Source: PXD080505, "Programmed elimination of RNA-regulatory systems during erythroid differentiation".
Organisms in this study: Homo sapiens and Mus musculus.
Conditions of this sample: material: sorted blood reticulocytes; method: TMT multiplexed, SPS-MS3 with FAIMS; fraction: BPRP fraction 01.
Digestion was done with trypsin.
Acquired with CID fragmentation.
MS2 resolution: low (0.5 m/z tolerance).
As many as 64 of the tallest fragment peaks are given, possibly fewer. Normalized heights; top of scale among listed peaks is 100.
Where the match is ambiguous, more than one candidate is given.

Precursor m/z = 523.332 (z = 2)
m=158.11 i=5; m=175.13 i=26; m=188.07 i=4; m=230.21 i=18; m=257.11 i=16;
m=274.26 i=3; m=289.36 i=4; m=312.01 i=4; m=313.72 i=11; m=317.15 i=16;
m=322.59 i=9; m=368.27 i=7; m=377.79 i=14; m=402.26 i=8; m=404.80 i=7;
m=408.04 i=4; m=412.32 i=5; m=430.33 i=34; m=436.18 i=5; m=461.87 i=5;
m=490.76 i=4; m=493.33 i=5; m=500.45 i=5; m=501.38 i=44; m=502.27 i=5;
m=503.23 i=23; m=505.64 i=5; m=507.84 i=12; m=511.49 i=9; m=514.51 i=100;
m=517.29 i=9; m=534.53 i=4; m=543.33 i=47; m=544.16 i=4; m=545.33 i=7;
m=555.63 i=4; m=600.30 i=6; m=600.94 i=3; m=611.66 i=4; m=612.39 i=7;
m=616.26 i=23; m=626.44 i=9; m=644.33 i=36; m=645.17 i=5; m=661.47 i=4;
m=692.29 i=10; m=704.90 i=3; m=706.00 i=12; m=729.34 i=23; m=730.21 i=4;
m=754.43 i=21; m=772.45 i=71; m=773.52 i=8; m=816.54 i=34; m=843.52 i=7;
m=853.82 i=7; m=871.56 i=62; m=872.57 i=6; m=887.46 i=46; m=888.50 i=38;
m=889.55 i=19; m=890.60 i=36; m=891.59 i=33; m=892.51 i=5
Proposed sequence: [TMT6plex]-SLLTQVR (99%)
Modified residues: a TMT 6/10/11-plex tag on the N-terminus | Molecular formula: C43[13C]4H85N12[15N]O13 | Share of listed intensity explained: 54% | Protein's organism: Mus musculus
Peak identities:
y1-NH3: 158.11
y1: 175.13
y2-NH3: 257.11
y2: 274.26
b1: 317.15
y3 or a2: 402.26
b2-H2O: 412.32
b2: 430.33
y4: 503.23
precursor-H2O++: 514.51
b3: 543.33
b3 M+1: 544.16
y5: 616.26
b4-H2O: 626.44
b4: 644.33
b4 M+1: 645.17
y6: 729.34
y6 M+1: 730.21
b5-H2O: 754.43
b5: 772.45
b5 M+1: 773.52
a6: 843.52
b6: 871.56
b6 M+1: 872.57